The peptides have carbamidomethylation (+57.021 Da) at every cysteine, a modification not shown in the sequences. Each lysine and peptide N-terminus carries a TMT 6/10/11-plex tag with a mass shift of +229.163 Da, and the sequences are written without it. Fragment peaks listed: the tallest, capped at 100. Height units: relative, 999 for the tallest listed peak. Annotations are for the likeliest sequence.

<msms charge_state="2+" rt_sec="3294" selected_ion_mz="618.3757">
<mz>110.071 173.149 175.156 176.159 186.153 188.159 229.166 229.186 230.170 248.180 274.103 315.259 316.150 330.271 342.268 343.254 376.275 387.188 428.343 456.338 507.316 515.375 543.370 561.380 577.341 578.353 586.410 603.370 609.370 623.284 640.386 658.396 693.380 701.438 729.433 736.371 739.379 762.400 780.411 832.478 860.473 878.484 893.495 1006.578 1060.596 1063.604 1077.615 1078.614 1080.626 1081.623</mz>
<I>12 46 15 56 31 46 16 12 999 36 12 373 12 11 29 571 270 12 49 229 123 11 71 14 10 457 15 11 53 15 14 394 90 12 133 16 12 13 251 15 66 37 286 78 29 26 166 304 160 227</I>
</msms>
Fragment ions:
ion	m/z
cleaved tag	230.170
int SDA	274.103
a1	315.259
int ISD	316.150
b1	343.254
y1	376.275
int ISDA	387.188
a2	428.343
b2	456.338
y2	507.316
a3	515.375
b3	543.370
y3	578.353
parent-H2O++	609.370
b4-H2O	640.386
b4	658.396
y4	693.380
a5	701.438
b5	729.433
y5-H2O	762.400
y5	780.411
a6	832.478
b6	860.473
y6	893.495
Call: IISDAMK
Reliability: 0.99
Next best: n/a
Precursor error: +0.6 ppm
Explained intensity: 76%
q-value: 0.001
Measured neutral mass: 1234.737 Da
Termini: one end was not made by the enzyme
Order taken from the database: none

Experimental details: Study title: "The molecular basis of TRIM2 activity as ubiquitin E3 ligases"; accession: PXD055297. Organisms in this study: Homo sapiens and Mus musculus. Sample conditions: method: TMT isobaric labelling, high pH reversed-phase fractionation, nanoLC-MS/MS DDA; fraction: fraction 3. Protein cleavage by trypsin. Fragmentation type: HCD.